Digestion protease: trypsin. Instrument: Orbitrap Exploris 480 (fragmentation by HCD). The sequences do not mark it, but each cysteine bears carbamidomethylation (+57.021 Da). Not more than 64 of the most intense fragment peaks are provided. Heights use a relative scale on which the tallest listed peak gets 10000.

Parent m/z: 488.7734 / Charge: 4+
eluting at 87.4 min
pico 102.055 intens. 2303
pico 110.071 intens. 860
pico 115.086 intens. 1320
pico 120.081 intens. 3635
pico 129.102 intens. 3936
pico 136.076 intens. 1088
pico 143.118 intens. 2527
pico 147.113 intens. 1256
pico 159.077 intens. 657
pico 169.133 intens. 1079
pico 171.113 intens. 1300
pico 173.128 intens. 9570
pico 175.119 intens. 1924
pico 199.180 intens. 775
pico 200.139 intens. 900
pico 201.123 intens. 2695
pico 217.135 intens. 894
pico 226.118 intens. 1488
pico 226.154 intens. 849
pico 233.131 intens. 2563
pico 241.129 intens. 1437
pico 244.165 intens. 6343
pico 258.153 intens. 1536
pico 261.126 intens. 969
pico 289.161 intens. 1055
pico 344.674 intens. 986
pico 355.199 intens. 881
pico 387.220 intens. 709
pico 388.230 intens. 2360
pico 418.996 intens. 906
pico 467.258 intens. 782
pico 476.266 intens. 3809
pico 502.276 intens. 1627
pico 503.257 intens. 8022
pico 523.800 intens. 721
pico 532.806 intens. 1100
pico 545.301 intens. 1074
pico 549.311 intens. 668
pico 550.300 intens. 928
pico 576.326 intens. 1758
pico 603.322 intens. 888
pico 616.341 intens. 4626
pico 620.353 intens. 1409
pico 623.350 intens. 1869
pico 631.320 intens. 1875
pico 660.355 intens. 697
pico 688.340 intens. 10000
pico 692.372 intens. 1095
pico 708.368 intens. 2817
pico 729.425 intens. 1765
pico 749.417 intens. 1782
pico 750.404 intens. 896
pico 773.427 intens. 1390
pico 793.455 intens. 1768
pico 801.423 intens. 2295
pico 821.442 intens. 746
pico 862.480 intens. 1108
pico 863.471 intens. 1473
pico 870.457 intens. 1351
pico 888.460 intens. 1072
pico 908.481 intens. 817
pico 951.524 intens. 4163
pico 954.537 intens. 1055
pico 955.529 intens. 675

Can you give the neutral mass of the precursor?
By the relation M = (m/z − 1.00728) × 4, M is 1951.064 Da.

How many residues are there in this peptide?
The peptide has 18 residues.

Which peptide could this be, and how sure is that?
* TRPFEGLSIGTGIHLEPK, 99%

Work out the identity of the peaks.
147.113 -> y1, 244.165 -> y2, 623.350 -> y5, 793.455 -> y7, 951.524 -> y9, 476.266 -> y9^2, 532.806 -> y10^2, 576.326 -> y11^2, 258.153 -> b2, 502.276 -> b4, 631.320 -> b5, 688.340 -> b6, 344.674 -> b6^2, 801.423 -> b7, 888.460 -> b8, 129.102 -> y1-H2O, 226.154 -> y2-H2O, 355.199 -> y3-H2O, 388.230 -> y7-H2O^2, 467.258 -> y9-H2O^2, 523.800 -> y10-H2O^2, 241.129 -> b2-NH3, 603.322 -> a5, 773.427 -> a7, 143.118 -> int. GL-CO, 159.077 -> int. GT, 171.113 -> int. GL, 173.128 -> int. LS-CO, 201.123 -> int. LS, 102.055 -> imm(E), 110.071 -> imm(H), 120.081 -> imm(F)
Probably co-isolated: M(ox)LGLKPDKVPQLLDVNR (4+, m/z 488.78): 175.119 -> y1, 261.126 -> b2, 289.161 -> y2, 503.257 -> y4, 616.341 -> y5, 729.425 -> y6, 954.537 -> y8